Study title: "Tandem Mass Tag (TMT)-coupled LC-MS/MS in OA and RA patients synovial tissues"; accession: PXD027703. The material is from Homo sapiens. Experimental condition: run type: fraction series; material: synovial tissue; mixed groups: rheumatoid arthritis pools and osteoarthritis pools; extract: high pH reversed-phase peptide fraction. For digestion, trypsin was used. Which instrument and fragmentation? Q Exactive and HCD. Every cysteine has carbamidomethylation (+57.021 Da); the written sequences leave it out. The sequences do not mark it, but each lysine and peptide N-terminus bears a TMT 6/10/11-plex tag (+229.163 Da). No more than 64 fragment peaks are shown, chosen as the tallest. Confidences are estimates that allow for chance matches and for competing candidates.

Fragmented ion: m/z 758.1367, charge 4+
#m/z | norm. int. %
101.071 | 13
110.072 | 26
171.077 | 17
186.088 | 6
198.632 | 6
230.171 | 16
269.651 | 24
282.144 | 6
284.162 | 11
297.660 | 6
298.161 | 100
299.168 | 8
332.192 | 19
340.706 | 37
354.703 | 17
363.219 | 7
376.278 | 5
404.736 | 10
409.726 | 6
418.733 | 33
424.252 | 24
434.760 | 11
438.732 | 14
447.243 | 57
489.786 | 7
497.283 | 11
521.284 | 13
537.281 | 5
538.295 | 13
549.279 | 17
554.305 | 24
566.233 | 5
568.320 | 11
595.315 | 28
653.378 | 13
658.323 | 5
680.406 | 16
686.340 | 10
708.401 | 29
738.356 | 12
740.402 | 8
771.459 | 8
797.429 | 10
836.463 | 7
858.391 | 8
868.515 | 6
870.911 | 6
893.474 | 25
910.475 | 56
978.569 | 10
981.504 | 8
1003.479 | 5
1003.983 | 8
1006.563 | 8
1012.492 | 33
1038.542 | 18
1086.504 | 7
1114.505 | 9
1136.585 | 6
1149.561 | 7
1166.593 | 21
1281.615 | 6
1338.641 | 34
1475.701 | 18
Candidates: {"GHNGLQGLP[+15.9949]GIAGHHGDQGAP[+15.9949]GSVGPAGPR": "likely, 70%"}
What each peak is: 497.283 y5; 554.305 y6; 653.378 y7; 740.402 y8; 797.429 y9; 910.475 y10; 981.504 y11; 1038.542 y12; 1166.593 y13; 1281.615 y14; 1338.641 y15; 1475.701 y16; 738.356 y16^2; 870.911 y19^2; 1012.492 y22^2; 424.252 b2; 538.295 b3; 269.651 b3^2; 595.315 b4; 298.161 b4^2; 708.401 b5; 354.703 b5^2; 836.463 b6; 418.733 b6^2; 893.474 b7; 447.243 b7^2; 1006.563 b8; 537.281 y6-NH3; 1149.561 y13-NH3; 1003.479 y22-H2O^2; 1003.983 y22-NH3^2; 409.726 b6-H2O^2; 438.732 b7-NH3^2; 680.406 a5; 978.569 a8; 171.077 int(P[+15.9949]G); 186.088 int(QG); 284.162 int(GLP[+15.9949]); 549.279 int(P[+15.9949]GIAGH); 101.071 immonium Q; 110.072 immonium H; 230.171 cleaved tag